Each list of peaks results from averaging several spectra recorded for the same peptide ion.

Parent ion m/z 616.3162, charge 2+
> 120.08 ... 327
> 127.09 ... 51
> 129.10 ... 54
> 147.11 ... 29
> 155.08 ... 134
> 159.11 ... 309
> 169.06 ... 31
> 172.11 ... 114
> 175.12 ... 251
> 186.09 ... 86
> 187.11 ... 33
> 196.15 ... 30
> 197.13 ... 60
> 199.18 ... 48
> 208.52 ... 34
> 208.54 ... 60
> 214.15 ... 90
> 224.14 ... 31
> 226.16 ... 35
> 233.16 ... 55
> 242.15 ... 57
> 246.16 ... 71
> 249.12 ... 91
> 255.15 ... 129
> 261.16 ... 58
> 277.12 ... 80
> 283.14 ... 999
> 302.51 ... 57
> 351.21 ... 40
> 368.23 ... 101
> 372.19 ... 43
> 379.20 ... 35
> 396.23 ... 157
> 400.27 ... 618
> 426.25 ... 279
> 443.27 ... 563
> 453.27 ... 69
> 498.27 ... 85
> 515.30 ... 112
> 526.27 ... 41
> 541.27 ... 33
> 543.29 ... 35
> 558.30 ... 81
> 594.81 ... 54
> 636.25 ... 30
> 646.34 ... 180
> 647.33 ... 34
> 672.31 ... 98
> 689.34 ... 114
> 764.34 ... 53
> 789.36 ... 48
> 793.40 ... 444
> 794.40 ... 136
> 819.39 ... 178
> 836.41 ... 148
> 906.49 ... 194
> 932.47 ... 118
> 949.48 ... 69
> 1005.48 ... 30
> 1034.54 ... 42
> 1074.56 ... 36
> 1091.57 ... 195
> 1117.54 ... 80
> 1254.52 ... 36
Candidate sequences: {"PGQLFMDPK[Carbamyl]R": "high, 99%"}
Modified residues: carbamylation on K9; Chemical formula: C54H86N16O15S; Explained intensity: 56%; Residues whose order the peaks leave open: P1-G2, P8-K9
Fragment annotation:
120.08	imm F
127.09	a2
155.08	b2
175.12	y1
186.09	internal GQ
214.15	internal QL-CO
233.16	internal LF-CO
242.15	internal QL
255.15	a3
261.16	internal LF
283.14	b3
368.23	a4
379.20	b4-NH3
396.23	b4
426.25	y3-NH3
443.27	y3
515.30	a5
526.27	b5-NH3
541.27	y4-NH3
543.29	b5
558.30	y4
672.31	y5-NH3
689.34	y5
789.36	b7
819.39	y6-NH3
836.41	y6
932.47	y7-NH3
1117.54	y9-NH3

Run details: Derived from Escherichia coli. Fragmented by HCD.